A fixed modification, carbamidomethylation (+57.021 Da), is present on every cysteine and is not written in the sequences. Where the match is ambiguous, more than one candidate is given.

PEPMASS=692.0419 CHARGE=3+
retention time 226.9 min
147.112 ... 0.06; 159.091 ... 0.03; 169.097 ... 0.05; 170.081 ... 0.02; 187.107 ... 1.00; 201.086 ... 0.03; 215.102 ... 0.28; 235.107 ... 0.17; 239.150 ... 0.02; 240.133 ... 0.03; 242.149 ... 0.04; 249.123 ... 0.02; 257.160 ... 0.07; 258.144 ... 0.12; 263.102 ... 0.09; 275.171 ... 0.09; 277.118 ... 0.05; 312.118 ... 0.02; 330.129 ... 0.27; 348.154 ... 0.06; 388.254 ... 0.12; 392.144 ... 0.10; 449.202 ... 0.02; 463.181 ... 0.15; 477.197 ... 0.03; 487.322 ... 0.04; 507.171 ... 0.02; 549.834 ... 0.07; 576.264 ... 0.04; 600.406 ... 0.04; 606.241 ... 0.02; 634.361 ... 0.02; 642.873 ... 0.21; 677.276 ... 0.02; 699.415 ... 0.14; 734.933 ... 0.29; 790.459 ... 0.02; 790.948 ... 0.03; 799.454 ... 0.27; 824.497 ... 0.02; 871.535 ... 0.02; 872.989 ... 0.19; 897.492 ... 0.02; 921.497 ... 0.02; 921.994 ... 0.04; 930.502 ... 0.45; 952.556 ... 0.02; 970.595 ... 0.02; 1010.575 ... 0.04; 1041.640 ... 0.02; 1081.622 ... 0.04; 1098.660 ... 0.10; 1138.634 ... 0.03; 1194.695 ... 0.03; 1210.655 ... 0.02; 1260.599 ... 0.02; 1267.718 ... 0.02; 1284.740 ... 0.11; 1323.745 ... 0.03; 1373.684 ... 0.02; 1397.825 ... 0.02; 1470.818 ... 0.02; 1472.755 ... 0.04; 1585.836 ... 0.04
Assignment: DVDFEAIWGAVRDIVLQK
Reliability: high, 90%
Modified residues: none
Molecular formula: C95H148N24O28
Theoretical neutral mass: 2073.0895 Da
Precursor error: +6.9 ppm
Intensity explained: 89%
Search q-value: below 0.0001
From protein: Uricase (Uox, P25688)
Protein positions: 203-220
Organism: Mus musculus
Neutral mass: 2073.104 Da
Residues the ladder does not order: D1-V2, R12-D13
Fragment assignments:
147.112,y1
275.171,y2
388.254,y3
487.322,y4
600.406,y5
871.535,y7
970.595,y8
1041.640,y9
1098.660,y10
549.834,y10^2+
1284.740,y11
642.873,y11^2+
1397.825,y12
699.415,y12^2+
734.933,y13^2+
799.454,y14^2+
872.989,y15^2+
930.502,y16^2+
215.102,b2
330.129,b3
477.197,b4
606.241,b5
677.276,b6
257.160,y2-H2O
258.144,y2-NH3
1267.718,y11-NH3
634.361,y11-NH3^2+
790.948,y14-NH3^2+
921.497,y16-H2O^2+
921.994,y16-NH3^2+
312.118,b3-H2O
187.107,a2
449.202,a4
201.086,int(EA)
235.107,int(DF-CO)
242.149,int(LQ)
249.123,int(FE-CO)
263.102,int(DF)
277.118,int(FE)
348.154,int(FEA)
392.144,int(DFE)
463.181,int(DFEA)
159.091,immonium W

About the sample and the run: Origin (species): Mus musculus. Sample conditions: material: primary hepatocytes; genotype: liver-specific Cluh knockout. The proteins were cleaved with trypsin. How were the spectra acquired? On Q Exactive, using HCD.